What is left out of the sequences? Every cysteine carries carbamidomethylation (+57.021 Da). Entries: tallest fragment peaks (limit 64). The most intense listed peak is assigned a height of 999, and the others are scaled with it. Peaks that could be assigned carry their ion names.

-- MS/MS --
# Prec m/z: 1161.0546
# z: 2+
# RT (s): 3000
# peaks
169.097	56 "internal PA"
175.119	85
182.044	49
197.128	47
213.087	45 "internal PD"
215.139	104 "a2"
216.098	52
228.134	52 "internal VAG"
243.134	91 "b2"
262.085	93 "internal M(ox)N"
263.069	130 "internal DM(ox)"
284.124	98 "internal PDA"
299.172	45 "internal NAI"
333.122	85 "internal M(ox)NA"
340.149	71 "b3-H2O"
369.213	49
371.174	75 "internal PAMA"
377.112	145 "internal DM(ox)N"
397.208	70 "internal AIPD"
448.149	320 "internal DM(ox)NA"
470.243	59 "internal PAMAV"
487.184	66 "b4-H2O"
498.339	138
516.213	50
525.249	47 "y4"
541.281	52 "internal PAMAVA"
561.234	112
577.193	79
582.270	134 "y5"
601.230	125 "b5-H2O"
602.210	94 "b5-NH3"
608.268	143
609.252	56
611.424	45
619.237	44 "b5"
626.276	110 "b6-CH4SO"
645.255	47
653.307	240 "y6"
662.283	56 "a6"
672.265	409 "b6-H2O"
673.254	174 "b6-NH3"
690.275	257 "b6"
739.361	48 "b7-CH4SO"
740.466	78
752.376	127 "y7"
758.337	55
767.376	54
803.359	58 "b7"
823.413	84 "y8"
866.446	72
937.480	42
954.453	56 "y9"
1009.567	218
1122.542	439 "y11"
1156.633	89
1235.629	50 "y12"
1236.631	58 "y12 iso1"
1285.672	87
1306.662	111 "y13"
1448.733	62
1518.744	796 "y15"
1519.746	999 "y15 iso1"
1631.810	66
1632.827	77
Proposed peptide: EIDM(ox)NAIPDALPAMAVAGCFAK
Probability correct: 0.99
Modified residues: oxidation on M4 | Precursor mass error: +1.9 ppm | Intensity explained: 77% | Bonds covered: 13 of 21 | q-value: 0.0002 | Protein: 3-phosphoshikimate 1-carboxyvinyltransferase (aroA, A3DK03)

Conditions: Experimental condition: organism: SEM1b microbial consortium (Ruminiclostridium thermocellum, Coprothermobacter proteolyticus, Methanothermobacter thermautotrophicus and others); material: cells from culture; medium: spruce cellulose medium; time: 13 h. Digestion was done with trypsin. These are HCD spectra acquired on Q Exactive.